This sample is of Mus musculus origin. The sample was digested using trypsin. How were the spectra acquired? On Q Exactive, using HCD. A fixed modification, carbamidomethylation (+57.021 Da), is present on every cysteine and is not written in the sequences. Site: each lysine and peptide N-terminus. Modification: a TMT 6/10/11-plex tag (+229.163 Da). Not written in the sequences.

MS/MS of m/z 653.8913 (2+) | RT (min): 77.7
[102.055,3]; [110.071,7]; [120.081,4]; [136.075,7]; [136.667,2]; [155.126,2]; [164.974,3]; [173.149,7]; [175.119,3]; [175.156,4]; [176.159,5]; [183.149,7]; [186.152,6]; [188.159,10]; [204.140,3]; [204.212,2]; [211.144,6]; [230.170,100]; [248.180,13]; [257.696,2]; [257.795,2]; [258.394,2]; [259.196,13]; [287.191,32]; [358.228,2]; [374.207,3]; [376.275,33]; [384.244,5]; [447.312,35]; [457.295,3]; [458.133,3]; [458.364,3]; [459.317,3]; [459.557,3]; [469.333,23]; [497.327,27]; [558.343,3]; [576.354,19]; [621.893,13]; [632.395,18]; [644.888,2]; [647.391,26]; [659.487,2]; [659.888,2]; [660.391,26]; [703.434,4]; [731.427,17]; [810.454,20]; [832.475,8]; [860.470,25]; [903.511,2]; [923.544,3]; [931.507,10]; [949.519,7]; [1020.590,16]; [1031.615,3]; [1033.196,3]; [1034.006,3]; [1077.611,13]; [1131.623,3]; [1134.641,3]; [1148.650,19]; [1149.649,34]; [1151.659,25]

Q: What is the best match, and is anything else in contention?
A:
  GPLYAEAK, probability 0.99

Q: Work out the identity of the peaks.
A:
E immonium: 102.055
Y immonium: 136.075
internal-PL-28: 183.149
internal-PL: 211.144
tag ion: 230.170
a1: 259.196
b1: 287.191
internal-PLY: 374.207
y1: 376.275
b2: 384.244
y2: 447.312
a3: 469.333
b3: 497.327
y3-18: 558.343
y3: 576.354
a4: 632.395
p-18^2+: 644.888
y4: 647.391
b4: 660.391
a5: 703.434
b5: 731.427
y5: 810.454
a6: 832.475
b6: 860.470
a7: 903.511
y6: 923.544
b7: 931.507
y7: 1020.590

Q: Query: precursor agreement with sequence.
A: Referenced to the computed m/z of 653.8922, the error is -1.4 ppm.

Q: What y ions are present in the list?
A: y1, y2, y3, y4, y5, y6 and y7.

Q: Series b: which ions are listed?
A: b1, b2, b3, b4, b5, b6 and b7.

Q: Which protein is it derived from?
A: Tudor domain-containing protein 3 (Tdrd3, Q91W18), residues 510 to 517.